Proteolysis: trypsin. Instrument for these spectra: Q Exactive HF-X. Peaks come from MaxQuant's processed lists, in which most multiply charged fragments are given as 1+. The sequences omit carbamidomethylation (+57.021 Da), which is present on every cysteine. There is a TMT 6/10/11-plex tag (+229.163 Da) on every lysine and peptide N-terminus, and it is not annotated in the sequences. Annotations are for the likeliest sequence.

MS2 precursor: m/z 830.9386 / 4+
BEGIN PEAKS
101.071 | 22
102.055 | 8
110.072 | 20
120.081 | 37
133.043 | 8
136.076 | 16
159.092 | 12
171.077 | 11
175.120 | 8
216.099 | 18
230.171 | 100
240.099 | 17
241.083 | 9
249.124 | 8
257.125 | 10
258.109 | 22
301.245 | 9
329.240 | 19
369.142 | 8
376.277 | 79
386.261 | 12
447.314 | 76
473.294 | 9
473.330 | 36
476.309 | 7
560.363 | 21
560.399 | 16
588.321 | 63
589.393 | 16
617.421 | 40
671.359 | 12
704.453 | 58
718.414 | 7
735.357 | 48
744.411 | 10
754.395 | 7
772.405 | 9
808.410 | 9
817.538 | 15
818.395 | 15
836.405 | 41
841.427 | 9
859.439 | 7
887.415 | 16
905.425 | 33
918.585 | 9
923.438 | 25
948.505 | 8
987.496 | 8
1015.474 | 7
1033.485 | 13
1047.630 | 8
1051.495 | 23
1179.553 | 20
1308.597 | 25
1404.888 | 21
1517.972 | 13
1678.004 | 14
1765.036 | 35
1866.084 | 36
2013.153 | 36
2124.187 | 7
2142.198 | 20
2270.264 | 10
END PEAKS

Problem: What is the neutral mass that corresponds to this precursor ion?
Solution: From (m/z − 1.00728) × 4 we get 3319.725 Da.

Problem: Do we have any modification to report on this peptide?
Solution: Yes, the following: oxidation on M5.

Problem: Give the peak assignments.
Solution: [(376.28, "y1 +K"), (447.31, "y2 +A"), (560.40, "y3 +L"), (617.42, "y4 +G"), (704.45, "y5 +S"), (817.54, "y6 +L"), (918.59, "y7 +T"), (1047.63, "y8 +E"), (1404.89, "y9 +K"), (1517.97, "y10 +L"), (1678.00, "y11 +C"), (1765.04, "y12 +S"), (1866.08, "y13 +T"), (2013.15, "y14 +F"), (2142.20, "y15 +E"), (2270.26, "y16 +Q"), (329.24, "b1 +V"), (386.26, "b2 +G"), (473.29, "b3 +S"), (588.32, "b4 +D"), (735.36, "b5 +M[+15.9949]"), (836.41, "b6 +T"), (923.44, "b7 +S"), (1051.50, "b8 +Q"), (1179.55, "b9 +Q"), (1308.60, "b10 +E"), (2124.19, "y15-H2O"), (671.36, "b5-CH4SO"), (772.41, "b6-CH4SO"), (818.40, "b6-H2O"), (859.44, "b7-CH4SO"), (905.43, "b7-H2O"), (987.50, "b8-CH4SO"), (1033.49, "b8-H2O"), (301.25, "a1"), (808.41, "a6"), (216.10, "SQ internal"), (240.10, "QE-H2O internal"), (249.12, "FT internal"), (257.13, "QQ internal"), (258.11, "QE internal"), (718.41, "SCLK internal"), (101.07, "immonium Q"), (102.06, "immonium E"), (120.08, "immonium F"), (133.04, "immonium C(cam)"), (230.17, "whole tag")]

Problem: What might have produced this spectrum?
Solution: VGSDM[+15.9949]TSQQEFTSCLKETLSGLAK, secure, 99%